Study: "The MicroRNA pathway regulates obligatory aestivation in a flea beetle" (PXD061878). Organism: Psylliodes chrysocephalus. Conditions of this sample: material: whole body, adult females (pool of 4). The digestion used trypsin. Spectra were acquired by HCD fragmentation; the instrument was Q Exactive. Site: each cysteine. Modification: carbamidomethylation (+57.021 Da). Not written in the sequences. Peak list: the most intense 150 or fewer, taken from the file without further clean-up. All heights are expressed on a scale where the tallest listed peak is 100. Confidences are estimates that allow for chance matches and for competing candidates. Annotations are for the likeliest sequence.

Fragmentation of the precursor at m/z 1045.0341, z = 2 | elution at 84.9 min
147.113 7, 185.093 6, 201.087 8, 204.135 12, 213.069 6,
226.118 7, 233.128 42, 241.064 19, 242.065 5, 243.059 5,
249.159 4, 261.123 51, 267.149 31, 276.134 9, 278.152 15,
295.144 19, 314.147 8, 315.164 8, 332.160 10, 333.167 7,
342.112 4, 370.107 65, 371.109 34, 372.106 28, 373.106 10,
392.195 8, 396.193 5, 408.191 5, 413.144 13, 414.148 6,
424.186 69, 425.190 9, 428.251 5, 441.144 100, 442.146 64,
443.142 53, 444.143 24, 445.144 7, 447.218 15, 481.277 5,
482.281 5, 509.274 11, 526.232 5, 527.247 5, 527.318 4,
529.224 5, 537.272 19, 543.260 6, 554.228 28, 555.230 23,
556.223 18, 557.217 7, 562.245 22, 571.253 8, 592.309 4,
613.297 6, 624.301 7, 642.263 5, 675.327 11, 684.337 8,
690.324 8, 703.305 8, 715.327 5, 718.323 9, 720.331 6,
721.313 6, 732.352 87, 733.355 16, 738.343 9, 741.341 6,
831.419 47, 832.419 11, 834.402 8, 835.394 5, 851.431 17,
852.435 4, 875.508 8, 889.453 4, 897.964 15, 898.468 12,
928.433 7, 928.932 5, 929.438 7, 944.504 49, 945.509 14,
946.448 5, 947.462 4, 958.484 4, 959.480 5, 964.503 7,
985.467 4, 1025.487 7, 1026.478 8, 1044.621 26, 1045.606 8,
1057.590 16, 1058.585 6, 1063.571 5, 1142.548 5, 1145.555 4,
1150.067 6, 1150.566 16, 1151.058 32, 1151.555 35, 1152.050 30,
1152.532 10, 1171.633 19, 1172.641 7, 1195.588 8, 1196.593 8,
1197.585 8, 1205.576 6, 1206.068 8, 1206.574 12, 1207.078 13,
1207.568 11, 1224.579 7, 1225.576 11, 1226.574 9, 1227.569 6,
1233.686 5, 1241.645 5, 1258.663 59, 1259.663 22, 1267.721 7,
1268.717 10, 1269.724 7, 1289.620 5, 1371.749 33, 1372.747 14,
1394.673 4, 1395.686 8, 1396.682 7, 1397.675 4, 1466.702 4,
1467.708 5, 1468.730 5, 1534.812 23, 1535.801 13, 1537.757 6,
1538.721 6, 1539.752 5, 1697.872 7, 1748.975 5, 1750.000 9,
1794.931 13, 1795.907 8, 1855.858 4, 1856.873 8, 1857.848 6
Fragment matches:
- y1 +K, 147.113
- y2 +G, 204.135
- y4 +NE, 447.218
- y5 +D, 562.245
- y6 +L, 675.327
- y7 +G, 732.352
- y9 +LV, 944.504
- y10 +I, 1057.590
- y11 +N, 1171.633
- y13 +IS, 1371.749
- y14 +Y, 1534.812
- y15 +Y, 1697.872
- y16 +P, 1794.931
- y16++, 897.964
- b2 +FF, 295.144
- b3 +P, 392.195
- b5 +YY, 718.323
- b9, 1145.555
- b10 +L, 1258.663
- y3-H2O, 315.164
- y7-NH3, 715.327
- y16-NH3++, 889.453
- a2, 267.149
- a5, 690.324
- internal FPY, 408.191
- internal PYY, 424.186
- internal ISNI, 428.251
- internal YYIS, 527.247
- internal PYYI, 537.272
- internal FPYY, 571.253
- internal PYYIS, 624.301
- internal PYYISN, 738.343
- internal PYY M+1, 425.190
- y7 M+1, 733.355
- y16++ M+1, 898.468
- y9 M+1, 945.509
- y10 M+1, 1058.585
- y11 M+1, 1172.641
- b10 M+1, 1259.663
- y13 M+1, 1372.747
Proposed sequence: FFPYYISNILVGLDNEGK
Estimated probability: 0.99
Monoisotopic mass: 2088.0568 Da; Bond coverage: 14 of 17; Residues whose order the peaks leave open: I6-S7, N15-E16